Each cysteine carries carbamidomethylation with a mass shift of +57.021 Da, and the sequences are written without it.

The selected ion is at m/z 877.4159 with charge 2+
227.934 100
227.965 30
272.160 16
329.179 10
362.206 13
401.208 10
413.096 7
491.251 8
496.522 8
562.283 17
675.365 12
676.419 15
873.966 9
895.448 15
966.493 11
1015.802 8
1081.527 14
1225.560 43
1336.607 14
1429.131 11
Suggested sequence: TGIEQGSDAGYLAESQK (near certain)
Modifications: none; Precursor error: +0.4 ppm; Cleavages seen: 10 of 16; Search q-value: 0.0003; From protein: Trifunctional enzyme subunit alpha, mitochondrial (HADHA, G5CBK7); Protein positions: 310-326; Measured neutral mass: 1752.817 Da
Ions assigned:
mz,ion
362.206,y3
491.251,y4
562.283,y5
675.365,y6
895.448,y8
966.493,y9
1081.527,y10
1225.560,y12
272.160,b3
401.208,b4
1336.607,y13-NH3

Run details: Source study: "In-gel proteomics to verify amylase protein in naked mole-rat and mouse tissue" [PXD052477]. Organisms in this study: Mus musculus and Heterocephalus glaber. Experimental condition: extract: in-gel tryptic digest. The proteins were cleaved with trypsin. The mass spectrometer used was Orbitrap Exploris 480, with HCD as the fragmentation method.